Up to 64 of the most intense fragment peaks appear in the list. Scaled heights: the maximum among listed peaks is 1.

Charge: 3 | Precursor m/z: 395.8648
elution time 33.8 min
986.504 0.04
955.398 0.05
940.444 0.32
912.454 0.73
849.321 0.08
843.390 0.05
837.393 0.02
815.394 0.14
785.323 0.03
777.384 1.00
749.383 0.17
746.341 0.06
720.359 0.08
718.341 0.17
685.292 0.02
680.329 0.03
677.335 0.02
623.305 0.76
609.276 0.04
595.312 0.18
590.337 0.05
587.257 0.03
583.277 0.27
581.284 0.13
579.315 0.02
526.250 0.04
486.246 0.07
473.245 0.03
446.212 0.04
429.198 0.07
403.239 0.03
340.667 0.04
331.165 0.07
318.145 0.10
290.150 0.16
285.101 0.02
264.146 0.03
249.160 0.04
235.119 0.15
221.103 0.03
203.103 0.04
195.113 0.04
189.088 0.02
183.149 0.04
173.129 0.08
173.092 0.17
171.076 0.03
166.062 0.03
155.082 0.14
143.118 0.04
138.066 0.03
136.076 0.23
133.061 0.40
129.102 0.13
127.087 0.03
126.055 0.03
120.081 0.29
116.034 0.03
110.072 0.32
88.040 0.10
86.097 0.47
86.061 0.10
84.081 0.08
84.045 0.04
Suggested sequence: PPHPGHPGYIN
Match probability: 99%
Modifications: none
Theoretical neutral mass: 1184.5727 Da
Cleavages seen: 7 of 10
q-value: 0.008
Peak labels:
986.504 0.04 [?]
955.398 0.05 [?]
940.444 0.32 [b9]
912.454 0.73 [a9]
849.321 0.08 [?]
843.390 0.05 [?]
837.393 0.02 [y8-NH3]
815.394 0.14 [?]
785.323 0.03 [?]
777.384 1.00 [b8]
749.383 0.17 [a8]
746.341 0.06 [?]
720.359 0.08 [b7]
718.341 0.17 [?]
685.292 0.02 [?]
680.329 0.03 [?]
677.335 0.02 [?]
623.305 0.76 [b6]
609.276 0.04 [internal-PGHPGY]
595.312 0.18 [a6]
590.337 0.05 [?]
587.257 0.03 [?]
583.277 0.27 [?]
581.284 0.13 [?]
579.315 0.02 [?]
526.250 0.04 [internal-PHPGH]
486.246 0.07 [b5]
473.245 0.03 [?]
446.212 0.04 [internal-PGHPG]
429.198 0.07 [internal-HPGH]
403.239 0.03 [?]
340.667 0.04 [?]
331.165 0.07 [y9+++]
318.145 0.10 [internal-PGY]
290.150 0.16 [?]
285.101 0.02 [?]
264.146 0.03 [?]
249.160 0.04 [?]
235.119 0.15 [internal-PH]
221.103 0.03 [?]
203.103 0.04 [?]
195.113 0.04 [b2]
189.088 0.02 [?]
183.149 0.04 [?]
173.129 0.08 [?]
173.092 0.17 [?]
171.076 0.03 [?]
166.062 0.03 [?]
155.082 0.14 [internal-PG]
143.118 0.04 [?]
138.066 0.03 [?]
136.076 0.23 [imm Y]
133.061 0.40 [y1]
129.102 0.13 [?]
127.087 0.03 [internal-PG-CO]
126.055 0.03 [?]
120.081 0.29 [?]
116.034 0.03 [y1-NH3]
110.072 0.32 [imm H]
88.040 0.10 [?]
86.097 0.47 [imm L/I]
86.061 0.10 [?]
84.081 0.08 [?]
84.045 0.04 [?]

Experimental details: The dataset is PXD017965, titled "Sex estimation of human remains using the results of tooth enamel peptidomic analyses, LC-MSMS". Source organism: Homo sapiens. Experimental condition: material: tooth enamel (archaeological remains). The samples were not digested with a protease. The spectra were recorded on Q Exactive.